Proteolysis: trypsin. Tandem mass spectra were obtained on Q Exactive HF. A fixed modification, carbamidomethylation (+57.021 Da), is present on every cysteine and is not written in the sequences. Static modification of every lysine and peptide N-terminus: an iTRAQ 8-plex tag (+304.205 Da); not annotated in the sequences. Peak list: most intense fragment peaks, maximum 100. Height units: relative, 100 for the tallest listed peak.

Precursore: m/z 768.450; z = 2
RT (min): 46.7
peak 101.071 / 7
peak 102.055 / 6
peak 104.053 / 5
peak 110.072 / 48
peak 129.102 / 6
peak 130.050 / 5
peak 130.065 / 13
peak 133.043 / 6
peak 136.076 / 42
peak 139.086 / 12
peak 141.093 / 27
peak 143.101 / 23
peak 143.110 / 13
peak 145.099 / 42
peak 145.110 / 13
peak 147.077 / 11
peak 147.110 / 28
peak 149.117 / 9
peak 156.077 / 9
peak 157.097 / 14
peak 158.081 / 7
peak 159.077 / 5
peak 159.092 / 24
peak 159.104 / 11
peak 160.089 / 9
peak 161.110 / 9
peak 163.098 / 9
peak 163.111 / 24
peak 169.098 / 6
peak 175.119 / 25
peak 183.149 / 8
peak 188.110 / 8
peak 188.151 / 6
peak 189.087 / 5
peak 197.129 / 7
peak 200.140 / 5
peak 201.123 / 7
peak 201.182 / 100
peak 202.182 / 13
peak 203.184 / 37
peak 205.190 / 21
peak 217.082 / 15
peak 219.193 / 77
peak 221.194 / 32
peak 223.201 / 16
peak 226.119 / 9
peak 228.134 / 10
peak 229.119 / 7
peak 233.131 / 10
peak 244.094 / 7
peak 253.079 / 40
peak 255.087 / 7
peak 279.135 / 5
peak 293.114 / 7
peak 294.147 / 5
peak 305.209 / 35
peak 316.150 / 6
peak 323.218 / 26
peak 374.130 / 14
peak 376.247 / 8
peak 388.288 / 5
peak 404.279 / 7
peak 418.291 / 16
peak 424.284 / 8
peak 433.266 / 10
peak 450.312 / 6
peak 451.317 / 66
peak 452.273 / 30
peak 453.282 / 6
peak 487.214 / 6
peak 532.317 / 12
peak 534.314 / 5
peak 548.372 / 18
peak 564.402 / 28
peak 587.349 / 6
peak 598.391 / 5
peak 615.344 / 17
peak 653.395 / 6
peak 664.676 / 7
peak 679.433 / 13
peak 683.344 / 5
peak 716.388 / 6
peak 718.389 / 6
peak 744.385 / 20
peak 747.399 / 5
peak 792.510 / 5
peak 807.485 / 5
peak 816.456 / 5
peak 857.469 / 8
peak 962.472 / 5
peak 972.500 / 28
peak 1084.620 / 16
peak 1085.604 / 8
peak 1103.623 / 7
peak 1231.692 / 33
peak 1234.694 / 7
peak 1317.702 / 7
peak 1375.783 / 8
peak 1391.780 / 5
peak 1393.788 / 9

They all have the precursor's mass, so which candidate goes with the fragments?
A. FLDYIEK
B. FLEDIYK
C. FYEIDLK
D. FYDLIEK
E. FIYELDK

C, which is FYEIDLK.

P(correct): 0.99
Fragment assignments: 102.06 is imm(E); 136.08 is imm(Y); 424.28 is a1; 451.32 is y1; 564.40 is y2; 587.35 is a2; 615.34 is b2; 679.43 is y3; 716.39 is a3; 744.39 is b3; 792.51 is y4; 857.47 is b4; 972.50 is b5; 1084.62 is y6